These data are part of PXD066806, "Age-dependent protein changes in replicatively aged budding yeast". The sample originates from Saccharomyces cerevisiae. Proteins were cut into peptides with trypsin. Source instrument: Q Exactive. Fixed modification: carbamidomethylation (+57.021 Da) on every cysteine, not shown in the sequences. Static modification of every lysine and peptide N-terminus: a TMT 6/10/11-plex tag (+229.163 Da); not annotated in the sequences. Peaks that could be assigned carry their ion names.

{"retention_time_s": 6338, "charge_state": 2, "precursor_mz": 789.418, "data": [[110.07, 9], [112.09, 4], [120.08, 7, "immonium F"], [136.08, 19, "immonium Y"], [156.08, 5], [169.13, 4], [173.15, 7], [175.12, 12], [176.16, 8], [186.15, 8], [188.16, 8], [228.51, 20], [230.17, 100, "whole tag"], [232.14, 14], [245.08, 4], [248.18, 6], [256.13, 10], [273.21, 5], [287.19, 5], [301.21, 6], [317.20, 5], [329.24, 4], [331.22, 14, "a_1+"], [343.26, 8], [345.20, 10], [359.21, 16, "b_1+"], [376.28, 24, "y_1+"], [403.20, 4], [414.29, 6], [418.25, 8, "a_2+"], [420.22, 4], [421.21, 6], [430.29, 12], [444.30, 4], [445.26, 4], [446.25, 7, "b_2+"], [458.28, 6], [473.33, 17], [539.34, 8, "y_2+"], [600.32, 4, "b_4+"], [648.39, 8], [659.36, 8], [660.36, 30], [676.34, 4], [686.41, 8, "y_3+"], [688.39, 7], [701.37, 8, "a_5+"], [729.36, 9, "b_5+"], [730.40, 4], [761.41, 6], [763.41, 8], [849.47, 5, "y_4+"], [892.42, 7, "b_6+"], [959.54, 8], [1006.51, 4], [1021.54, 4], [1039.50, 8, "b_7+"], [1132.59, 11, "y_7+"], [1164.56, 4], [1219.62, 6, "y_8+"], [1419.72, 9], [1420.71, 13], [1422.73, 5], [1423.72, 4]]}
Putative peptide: ESPGEYFYK - 99%
Modifications: only the fixed ones; Formula: C69[13C]8H110N12[15N]2O21; Cleavages seen: 7 of 8; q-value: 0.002; Protein's organism: Saccharomyces cerevisiae; Neutral mass: 1576.821 Da; Cleavage: one end was not made by the enzyme; Order taken from the database: P3-G4